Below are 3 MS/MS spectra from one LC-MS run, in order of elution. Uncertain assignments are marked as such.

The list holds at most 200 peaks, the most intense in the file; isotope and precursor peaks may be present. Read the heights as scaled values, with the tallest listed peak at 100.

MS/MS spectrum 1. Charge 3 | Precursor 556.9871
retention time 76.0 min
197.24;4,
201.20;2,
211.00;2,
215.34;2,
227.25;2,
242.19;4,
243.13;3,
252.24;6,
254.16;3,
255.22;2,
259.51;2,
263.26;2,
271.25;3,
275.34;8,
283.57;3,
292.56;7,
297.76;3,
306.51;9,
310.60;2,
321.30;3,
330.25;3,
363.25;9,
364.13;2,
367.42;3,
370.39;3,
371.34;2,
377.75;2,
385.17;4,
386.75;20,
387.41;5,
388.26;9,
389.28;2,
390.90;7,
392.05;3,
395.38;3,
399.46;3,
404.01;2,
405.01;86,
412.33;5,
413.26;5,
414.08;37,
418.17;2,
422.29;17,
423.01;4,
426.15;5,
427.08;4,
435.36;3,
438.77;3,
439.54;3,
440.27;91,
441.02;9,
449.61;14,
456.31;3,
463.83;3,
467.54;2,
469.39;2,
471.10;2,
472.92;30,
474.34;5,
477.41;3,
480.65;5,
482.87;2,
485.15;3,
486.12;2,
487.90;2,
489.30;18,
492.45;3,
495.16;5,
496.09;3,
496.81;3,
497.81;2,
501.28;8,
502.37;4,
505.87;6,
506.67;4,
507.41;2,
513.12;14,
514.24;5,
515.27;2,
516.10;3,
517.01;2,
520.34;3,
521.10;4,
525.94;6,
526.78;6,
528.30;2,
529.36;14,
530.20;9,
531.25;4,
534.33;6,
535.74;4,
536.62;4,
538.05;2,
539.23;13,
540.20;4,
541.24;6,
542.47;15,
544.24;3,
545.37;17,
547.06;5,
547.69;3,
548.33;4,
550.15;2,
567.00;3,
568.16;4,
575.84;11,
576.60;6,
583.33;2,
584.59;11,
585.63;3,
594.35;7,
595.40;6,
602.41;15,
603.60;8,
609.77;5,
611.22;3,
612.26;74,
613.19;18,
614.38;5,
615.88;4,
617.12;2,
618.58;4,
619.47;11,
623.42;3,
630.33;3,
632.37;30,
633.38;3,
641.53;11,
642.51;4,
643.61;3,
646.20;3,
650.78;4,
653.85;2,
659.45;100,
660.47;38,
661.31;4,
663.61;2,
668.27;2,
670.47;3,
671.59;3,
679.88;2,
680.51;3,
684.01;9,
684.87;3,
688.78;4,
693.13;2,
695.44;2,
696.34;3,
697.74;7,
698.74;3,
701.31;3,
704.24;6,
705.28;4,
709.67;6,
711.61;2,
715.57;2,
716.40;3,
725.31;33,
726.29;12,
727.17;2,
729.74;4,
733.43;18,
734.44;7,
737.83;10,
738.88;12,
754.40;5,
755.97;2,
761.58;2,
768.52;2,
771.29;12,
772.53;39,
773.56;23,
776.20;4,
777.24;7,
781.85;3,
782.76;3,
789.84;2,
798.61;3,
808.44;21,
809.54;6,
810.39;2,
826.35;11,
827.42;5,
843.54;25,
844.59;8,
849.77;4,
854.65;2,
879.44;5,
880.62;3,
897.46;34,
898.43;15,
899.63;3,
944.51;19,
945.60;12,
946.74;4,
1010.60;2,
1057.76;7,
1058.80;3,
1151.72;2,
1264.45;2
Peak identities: y_5 (659.45) | y_6 +I (772.53) | y_6^2+ (386.75) | y_8 +GD (944.51) | y_8^2+ (472.92) | y_9^2+ +L (529.36) | b_5 (541.24) | b_6 +A (612.26) | b_7 +L (725.31) | b_7^2+ (363.25) | b_9 +GD (897.46) | b_9^2+ (449.61) | b_10 +I (1010.60) | b_9-H2O^2+ (440.27) | b_6 isotope (613.19) | y_5 isotope (660.47) | b_7 isotope (726.29) | y_6 isotope (773.56) | b_9 isotope (898.43) | y_8 isotope (945.60)
Rank 1: LREAAALGDIREVQK [very likely]
Error: +4.6 ppm
Backbone bonds with an ion: 5 of 14
Precursor neutral mass: 1667.939 Da

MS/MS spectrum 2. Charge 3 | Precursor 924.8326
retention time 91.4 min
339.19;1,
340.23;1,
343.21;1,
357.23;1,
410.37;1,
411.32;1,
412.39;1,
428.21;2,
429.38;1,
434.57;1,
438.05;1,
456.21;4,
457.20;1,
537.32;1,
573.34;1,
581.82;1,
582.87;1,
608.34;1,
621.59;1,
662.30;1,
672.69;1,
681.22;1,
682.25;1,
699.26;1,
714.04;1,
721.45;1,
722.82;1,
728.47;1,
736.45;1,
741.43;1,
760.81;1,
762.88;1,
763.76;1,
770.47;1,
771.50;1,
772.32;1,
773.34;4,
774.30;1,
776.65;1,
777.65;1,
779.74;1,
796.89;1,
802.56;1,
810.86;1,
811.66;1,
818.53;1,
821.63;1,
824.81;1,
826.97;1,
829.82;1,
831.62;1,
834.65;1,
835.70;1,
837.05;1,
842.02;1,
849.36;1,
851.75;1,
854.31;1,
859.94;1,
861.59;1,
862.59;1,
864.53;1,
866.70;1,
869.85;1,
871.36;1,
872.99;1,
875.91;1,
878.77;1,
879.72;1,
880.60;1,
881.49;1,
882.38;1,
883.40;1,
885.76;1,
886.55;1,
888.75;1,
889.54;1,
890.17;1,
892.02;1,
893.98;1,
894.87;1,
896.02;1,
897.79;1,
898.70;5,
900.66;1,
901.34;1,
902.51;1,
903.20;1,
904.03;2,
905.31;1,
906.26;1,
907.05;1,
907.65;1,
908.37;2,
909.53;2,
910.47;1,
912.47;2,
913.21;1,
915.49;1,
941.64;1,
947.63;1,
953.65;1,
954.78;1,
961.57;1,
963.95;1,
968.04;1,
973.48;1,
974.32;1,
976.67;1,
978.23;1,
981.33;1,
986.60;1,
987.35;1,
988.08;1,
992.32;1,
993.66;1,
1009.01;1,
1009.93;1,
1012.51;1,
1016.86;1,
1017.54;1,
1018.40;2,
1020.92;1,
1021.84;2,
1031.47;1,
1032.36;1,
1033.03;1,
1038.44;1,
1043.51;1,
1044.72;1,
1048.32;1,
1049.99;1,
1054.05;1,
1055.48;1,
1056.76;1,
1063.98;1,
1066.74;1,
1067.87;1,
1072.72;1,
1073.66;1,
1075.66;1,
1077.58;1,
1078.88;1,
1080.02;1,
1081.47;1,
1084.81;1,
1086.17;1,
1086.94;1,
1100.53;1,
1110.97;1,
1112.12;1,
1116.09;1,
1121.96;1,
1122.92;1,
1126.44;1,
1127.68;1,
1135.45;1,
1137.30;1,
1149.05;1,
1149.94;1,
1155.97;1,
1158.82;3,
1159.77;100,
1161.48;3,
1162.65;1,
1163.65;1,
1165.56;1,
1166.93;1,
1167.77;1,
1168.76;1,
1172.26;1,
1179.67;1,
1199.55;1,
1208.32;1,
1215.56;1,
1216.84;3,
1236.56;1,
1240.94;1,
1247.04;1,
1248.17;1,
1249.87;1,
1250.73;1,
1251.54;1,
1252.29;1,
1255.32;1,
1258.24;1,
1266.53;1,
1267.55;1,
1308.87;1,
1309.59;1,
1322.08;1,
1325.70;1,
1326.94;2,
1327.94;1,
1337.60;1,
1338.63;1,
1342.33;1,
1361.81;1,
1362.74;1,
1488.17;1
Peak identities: y_21^3+ (773.34) | b_5 (456.21) | a_5 (428.21) | b_5 isotope (457.20)
Rank 1: VGDAIPSVEVFEGEPGKKVNLAELFK [toss-up]
Precursor neutral mass: 2771.476 Da

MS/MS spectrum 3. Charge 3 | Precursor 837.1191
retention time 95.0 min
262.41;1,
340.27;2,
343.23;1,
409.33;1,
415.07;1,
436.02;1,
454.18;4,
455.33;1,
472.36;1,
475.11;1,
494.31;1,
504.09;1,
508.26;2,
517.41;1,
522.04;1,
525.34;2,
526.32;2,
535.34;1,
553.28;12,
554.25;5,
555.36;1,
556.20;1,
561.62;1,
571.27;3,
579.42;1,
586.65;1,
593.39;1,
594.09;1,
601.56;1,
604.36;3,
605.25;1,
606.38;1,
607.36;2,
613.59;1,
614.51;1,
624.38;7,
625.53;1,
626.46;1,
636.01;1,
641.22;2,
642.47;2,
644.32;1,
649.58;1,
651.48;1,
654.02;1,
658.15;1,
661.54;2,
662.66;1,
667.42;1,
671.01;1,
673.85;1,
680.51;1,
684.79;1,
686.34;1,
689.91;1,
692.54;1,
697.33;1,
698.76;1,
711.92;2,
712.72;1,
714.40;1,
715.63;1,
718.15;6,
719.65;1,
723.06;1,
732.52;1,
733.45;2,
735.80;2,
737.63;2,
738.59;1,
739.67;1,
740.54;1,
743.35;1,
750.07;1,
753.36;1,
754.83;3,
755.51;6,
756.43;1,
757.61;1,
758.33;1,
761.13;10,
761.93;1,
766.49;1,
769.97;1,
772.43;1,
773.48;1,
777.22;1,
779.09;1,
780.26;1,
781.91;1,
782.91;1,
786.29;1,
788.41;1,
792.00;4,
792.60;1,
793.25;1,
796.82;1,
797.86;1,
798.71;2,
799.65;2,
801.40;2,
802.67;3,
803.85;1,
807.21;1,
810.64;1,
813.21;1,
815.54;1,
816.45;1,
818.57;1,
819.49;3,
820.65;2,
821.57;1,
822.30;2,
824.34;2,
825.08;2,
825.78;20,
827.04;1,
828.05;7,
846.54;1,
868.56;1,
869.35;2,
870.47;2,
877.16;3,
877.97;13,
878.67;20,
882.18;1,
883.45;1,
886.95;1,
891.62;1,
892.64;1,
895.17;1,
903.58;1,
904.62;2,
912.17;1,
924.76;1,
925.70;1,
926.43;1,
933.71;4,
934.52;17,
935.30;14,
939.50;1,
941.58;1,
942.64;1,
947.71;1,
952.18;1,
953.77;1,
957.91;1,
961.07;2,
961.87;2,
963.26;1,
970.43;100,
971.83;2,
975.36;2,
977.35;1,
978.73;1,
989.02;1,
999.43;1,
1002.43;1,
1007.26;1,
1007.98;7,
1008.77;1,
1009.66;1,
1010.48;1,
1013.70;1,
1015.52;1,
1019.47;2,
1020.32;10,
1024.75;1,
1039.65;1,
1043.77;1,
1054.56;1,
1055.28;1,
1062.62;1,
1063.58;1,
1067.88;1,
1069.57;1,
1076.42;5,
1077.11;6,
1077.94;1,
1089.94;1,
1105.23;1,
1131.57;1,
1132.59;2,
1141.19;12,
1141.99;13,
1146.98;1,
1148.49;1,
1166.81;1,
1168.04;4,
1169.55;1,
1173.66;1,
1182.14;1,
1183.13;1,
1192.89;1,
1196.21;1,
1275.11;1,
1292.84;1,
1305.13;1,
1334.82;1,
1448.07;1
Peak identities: y_7 (870.47) | y_14^2+ (792.00) | y_16^2+ +TA (877.97) | y_17^2+ +I (934.52) | y_18^2+ +A (970.43) | y_20^3+ +NV (718.15) | y_21^2+ +E (1141.19) | y_21^3+ (761.13) | b_5 (571.27) | b_7 +AI (755.51) | b_17^2+ (877.16) | y_18-H2O^2+ (961.07) | b_4-H2O (454.18) | b_5-H2O (553.28) | b_6-H2O (624.38) | b_13-H2O^2+ (661.54) | b_4-H2O isotope (455.33) | b_6-H2O isotope (625.53) | b_7 isotope (756.43)
Rank 1: EVENVAITALEGLKGDLAGRYYK [near certain]
Error: +5.2 ppm
Backbone bonds with an ion: 8 of 22
Precursor neutral mass: 2508.335 Da

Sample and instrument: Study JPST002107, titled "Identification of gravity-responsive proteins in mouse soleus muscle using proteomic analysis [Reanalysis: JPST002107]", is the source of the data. The sample originates from Mus musculus. Enzymatic digestion was performed using trypsin. Instrument: LTQ Orbitrap Elite (fragmentation by CID). Fragment m/z values are accurate only to about 0.5.